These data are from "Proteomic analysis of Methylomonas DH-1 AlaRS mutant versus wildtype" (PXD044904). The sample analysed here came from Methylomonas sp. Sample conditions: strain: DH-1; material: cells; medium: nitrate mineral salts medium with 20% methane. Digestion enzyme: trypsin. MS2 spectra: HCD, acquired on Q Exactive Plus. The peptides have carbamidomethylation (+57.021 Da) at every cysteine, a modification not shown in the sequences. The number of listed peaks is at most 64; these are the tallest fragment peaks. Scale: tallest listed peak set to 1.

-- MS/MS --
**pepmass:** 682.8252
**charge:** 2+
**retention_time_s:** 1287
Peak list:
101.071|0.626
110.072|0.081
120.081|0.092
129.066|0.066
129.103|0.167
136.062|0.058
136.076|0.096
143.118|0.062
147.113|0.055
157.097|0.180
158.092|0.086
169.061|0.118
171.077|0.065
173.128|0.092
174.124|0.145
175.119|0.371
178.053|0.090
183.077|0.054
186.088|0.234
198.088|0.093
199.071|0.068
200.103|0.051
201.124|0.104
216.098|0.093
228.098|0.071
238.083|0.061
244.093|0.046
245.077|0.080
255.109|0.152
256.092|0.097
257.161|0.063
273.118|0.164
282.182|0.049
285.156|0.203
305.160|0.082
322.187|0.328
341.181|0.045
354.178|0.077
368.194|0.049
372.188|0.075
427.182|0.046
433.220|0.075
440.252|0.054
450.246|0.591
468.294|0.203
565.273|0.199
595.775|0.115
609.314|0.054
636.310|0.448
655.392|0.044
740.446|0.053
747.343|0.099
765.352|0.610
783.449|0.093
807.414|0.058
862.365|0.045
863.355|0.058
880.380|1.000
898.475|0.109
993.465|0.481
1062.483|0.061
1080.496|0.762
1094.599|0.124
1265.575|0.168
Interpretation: VGQSLDEADQFR (confidence 99%)
PTMs: none
Precursor error: -0.7 ppm
Backbone bonds with an ion: 11 of 11
Protein: TonB-dependent receptor (A1356_09625, A0A291IE22)
Residues: 288-299
Peak labels: 880.380 -> y7 | 1080.496 -> y9 | 101.071 -> imm Q | 765.352 -> y6 | 450.246 -> y3 | 993.465 -> y8 | 636.310 -> y5 | 175.119 -> y1 | 322.187 -> y2 | 186.088 -> internal-GQ | 285.156 -> b3 | 565.273 -> y4 | 157.097 -> b2 | 1265.575 -> y11 | 129.103 -> a2 | 273.118 -> internal-GQS | 255.109 -> internal-GQS-H2O | 595.775 -> y10-H2O^2 | 201.124 -> internal-SL | 747.343 -> y6-H2O | 198.088 -> internal-QS-H2O | 216.098 -> internal-QS | 120.081 -> imm F | 173.128 -> internal-SL-CO | 158.092 -> y1-NH3 | 305.160 -> y2-NH3 | 245.077 -> internal-DE | 354.178 -> b4-H2O | 433.220 -> y3-NH3 | 372.188 -> b4 | 257.161 -> a3 | 1062.483 -> y9-H2O | 863.355 -> y7-NH3 | 244.093 -> internal-DQ | 862.365 -> y7-H2O